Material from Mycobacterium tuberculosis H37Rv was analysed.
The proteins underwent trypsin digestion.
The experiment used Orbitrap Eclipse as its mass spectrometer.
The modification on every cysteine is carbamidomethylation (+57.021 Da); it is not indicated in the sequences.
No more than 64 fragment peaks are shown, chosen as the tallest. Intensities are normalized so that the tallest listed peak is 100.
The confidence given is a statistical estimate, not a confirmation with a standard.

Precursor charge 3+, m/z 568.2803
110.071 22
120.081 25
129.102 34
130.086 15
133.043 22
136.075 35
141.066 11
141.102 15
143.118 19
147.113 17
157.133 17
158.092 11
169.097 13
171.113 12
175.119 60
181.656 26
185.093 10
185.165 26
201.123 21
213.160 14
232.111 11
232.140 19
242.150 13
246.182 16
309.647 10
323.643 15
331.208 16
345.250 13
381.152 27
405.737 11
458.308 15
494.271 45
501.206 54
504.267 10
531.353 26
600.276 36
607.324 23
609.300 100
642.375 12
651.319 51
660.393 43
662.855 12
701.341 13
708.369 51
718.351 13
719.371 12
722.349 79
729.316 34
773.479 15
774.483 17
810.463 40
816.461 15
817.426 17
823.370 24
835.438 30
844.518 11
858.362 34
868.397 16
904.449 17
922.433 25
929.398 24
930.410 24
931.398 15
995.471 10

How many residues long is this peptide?
The peptide has 15 residues.

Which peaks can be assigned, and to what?
110.071 immonium H
133.043 immonium C(cam)
136.075 immonium Y
158.092 y1-NH3
175.119 y1
232.140 y2
331.208 y3
381.152 b4
494.271 y4
607.324 b6
609.300 y5
708.369 y6
722.349 b7
817.426 b8-H2O
835.438 b8
868.397 y7
995.471 b9

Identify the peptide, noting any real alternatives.
DGAHLLDLCVDYVGR
Confidence in the match: 0.99

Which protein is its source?
Methionine synthase (metH, O33259), residues 380 to 394.

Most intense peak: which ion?
What appears at m/z 609.300 is y5, namely the last 5 residues (DYVGR), charge 1+.